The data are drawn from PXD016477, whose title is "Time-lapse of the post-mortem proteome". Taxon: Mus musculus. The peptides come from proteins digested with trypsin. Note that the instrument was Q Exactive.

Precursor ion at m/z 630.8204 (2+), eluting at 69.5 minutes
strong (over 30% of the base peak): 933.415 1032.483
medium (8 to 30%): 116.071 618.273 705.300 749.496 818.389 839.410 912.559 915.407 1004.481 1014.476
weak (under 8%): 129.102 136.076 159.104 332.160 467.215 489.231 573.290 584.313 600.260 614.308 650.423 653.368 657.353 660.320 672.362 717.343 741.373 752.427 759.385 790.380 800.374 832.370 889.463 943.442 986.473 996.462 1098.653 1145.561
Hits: {"SGESKESLDVIP": "very high"}
Explained intensity: 61%
Cleavages seen: 7 of 11
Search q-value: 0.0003
Protein match: Osteopontin (Spp1, P10923)
Protein positions: 180-191
Organism: Mus musculus
Specificity: one end was not made by the enzyme
Stretches of unproven order: S1-K5
Annotated peaks:
| m/z | ion |
|---|---|
| 116.071 | y1 |
| 489.231 | b5 |
| 618.273 | b6 |
| 705.300 | b7 |
| 818.389 | b8 |
| 933.415 | b9 |
| 467.215 | b9²⁺ |
| 1032.483 | b10 |
| 1145.561 | b11 |
| 573.290 | b11²⁺ |
| 600.260 | b6-H2O |
| 800.374 | b8-H2O |
| 915.407 | b9-H2O |
| 1014.476 | b10-H2O |